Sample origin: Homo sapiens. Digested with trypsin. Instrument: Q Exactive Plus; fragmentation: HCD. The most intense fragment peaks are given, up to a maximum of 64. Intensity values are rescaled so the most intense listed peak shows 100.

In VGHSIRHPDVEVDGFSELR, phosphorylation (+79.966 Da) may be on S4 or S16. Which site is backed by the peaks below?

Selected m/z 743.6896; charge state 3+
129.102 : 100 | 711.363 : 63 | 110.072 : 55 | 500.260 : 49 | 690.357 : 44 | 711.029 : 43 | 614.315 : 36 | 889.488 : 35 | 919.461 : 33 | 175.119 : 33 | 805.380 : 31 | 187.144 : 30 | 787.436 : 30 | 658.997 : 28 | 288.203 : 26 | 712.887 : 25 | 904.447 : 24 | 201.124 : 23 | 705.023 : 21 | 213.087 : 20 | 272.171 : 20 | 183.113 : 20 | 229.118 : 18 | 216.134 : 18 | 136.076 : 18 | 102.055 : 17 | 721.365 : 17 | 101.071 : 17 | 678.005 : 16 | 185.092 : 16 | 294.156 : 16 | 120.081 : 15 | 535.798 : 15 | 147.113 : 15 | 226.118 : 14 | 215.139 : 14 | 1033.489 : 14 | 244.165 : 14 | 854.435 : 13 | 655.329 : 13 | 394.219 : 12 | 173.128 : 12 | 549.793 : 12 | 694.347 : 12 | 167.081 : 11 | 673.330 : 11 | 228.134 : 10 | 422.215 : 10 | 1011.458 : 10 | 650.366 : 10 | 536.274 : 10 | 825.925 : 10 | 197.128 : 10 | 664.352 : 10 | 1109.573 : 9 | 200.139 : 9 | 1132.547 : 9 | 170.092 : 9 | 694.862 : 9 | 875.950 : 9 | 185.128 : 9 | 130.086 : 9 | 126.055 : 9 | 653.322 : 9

What is seen for b9++ at 500.260, b11++ at 614.315 and b7 at 787.436 fits S16 and does not fit S4. Result: site S16, VGHSIRHPDVEVDGFS[Phospho]ELR.

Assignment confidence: 99%
Peak identities: {"102.055": "imm E", "110.072": "imm H", "120.081": "imm F", "129.102": "a2", "173.128": "internal SI-CO", "175.119": "y1", "183.113": "internal SI-H2O", "185.092": "internal PD-CO", "201.124": "internal SI", "213.087": "internal PD", "229.118": "internal VE", "288.203": "y2", "294.156": "b3", "394.219": "b7++", "500.260": "b9++", "549.793": "b10++", "614.315": "b11++", "650.366": "b6", "655.329": "b12-NH3++", "690.357": "y6-H3PO4", "711.029": "precursor-H3PO4+++", "711.363": "precursor-H3PO4+++ isotope", "721.365": "b13++", "787.436": "b7", "805.380": "y7-H3PO4", "875.950": "y15-H3PO4++", "904.447": "y8-H3PO4", "919.461": "y16-H3PO4++", "1033.489": "y9-H3PO4"}